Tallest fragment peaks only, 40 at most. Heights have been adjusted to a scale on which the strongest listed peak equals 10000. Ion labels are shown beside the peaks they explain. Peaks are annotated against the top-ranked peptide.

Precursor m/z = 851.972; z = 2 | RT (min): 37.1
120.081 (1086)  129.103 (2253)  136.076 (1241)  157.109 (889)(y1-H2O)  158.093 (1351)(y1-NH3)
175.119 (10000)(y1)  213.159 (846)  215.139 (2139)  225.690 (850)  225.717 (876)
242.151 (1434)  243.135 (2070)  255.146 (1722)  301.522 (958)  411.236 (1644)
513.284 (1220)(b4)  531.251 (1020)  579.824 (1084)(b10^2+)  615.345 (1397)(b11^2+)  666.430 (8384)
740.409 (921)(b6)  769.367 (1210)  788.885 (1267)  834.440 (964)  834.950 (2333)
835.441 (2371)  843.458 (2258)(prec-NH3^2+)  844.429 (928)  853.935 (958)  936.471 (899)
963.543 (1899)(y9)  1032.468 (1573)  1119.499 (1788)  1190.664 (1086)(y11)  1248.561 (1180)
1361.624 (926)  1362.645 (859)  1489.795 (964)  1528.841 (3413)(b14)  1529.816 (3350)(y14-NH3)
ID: RLGE[Carbamidomethyl]VQPHLAALADR
Probability correct: 15%
Also possible: [Carbamidomethyl]-RLGEVQPHLAALADR (15%)
Neutral mass: 1701.929 Da

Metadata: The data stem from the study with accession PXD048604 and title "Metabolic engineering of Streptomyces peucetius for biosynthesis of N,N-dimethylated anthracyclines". In terms of species, the sample is from Streptomyces peucetius subsp. caesius. The digest was prepared with trypsin. Instrument = Q Exactive HF; fragmentation = HCD.